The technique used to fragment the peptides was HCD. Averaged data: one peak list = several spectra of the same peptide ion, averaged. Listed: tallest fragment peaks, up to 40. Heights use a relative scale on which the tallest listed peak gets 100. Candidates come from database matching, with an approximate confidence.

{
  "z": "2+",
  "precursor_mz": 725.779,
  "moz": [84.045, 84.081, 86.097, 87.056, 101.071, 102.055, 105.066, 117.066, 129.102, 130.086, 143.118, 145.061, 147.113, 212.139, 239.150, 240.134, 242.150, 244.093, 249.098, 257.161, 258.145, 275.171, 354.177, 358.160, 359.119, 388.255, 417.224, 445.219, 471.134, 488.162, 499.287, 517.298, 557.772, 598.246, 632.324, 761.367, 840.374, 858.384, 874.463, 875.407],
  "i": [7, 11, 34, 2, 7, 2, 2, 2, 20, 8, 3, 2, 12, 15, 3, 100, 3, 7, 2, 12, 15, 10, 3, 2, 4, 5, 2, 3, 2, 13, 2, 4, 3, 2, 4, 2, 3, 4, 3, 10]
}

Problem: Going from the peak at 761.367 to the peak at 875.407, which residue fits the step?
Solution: Taking the difference yields 114.040, in agreement with asparagine (N), residue mass 114.043.

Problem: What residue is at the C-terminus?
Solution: Lysine, i.e. K.

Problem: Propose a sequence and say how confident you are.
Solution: AS[+79.9663]S[+79.9663]GLNEDEIQK, 99%

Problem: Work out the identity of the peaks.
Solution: imm E-18 = 84.045; imm K-17 = 84.081; imm L/I = 86.097; imm N = 87.056; imm Q = 101.071; imm E = 102.055; y1-18 = 129.102; y1-17 = 130.086; y1 = 147.113; y2-18 = 257.161; y2-17 = 258.145; y2 = 275.171; int(DEI) = 358.160; int(NED) = 359.119; y3 = 388.255; int(NEDE) = 488.162; y4-18 = 499.287; y4 = 517.298; y10-98^2 = 557.772; y10-17^2 = 598.246; y5 = 632.324; y6 = 761.367; y7-17 = 858.384; y7 = 875.407